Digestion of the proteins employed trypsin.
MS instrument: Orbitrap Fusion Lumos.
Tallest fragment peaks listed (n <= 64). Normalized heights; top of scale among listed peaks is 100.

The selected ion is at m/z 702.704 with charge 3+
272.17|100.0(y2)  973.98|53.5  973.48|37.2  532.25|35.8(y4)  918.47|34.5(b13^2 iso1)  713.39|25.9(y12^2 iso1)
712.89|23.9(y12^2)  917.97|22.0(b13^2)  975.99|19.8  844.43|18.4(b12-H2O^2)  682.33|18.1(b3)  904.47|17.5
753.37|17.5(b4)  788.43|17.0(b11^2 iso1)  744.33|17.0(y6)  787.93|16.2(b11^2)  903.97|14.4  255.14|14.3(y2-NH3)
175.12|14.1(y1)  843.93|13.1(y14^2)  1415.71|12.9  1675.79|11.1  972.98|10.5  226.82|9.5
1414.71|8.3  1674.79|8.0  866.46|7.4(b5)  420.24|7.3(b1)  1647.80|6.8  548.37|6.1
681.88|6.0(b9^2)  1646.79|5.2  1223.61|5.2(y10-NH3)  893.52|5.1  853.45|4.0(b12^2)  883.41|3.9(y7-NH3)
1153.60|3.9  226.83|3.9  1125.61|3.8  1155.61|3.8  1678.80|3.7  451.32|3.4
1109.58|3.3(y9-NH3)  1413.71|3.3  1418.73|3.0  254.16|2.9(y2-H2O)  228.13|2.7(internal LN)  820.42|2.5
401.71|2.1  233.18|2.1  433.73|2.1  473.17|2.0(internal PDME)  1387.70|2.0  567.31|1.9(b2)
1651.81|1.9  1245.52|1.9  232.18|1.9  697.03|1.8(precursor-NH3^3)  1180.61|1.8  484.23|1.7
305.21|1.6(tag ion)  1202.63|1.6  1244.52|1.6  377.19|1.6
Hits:
  (+304.21)-DFDALNILRPDMEPR (confidence 99%)
Mods: a TMTpro tag on the N-terminus
Molecular formula: C86[13C]7H149N23[15N]2O28S
Bond coverage: 10 of 14
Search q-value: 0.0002
Observed mass: 2105.090 Da
Stretches of unproven order: N6-R9, P10-D11